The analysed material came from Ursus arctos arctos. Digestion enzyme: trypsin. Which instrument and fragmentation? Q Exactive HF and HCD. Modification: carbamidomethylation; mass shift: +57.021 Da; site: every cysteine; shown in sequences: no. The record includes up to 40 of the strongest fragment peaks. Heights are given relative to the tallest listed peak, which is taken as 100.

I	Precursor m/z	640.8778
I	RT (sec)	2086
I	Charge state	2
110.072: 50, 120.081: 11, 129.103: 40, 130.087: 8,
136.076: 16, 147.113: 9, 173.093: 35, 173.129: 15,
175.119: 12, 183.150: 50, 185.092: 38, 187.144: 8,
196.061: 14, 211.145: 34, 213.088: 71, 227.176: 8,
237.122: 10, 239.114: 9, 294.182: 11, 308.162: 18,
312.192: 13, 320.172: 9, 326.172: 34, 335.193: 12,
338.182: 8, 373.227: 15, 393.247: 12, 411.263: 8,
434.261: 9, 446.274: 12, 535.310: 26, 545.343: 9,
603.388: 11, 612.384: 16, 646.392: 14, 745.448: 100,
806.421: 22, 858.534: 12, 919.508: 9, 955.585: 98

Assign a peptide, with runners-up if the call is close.
DPLPLPITVSTK
Confidence: very high
Close rivals: n/a

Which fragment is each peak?
129.10,y1-H2O
130.09,y1-NH3
147.11,y1
183.15,internal PL-CO
185.09,a2
211.15,internal PL
213.09,b2
294.18,internal PIT-H2O
308.16,b3-H2O
312.19,internal PIT
326.17,b3
335.19,y3
373.23,y7^2
411.26,internal PITV
434.26,y4
535.31,y5
745.45,y7
858.53,y8
955.59,y9
Further peaks fit a co-eluting peptide: SLHTLFGDKLCTVASLR/3 at m/z 640.01, with y1 175.12, b3 338.18, y4 446.27, y5 545.34, y6 646.39, y7 806.42, y8 919.51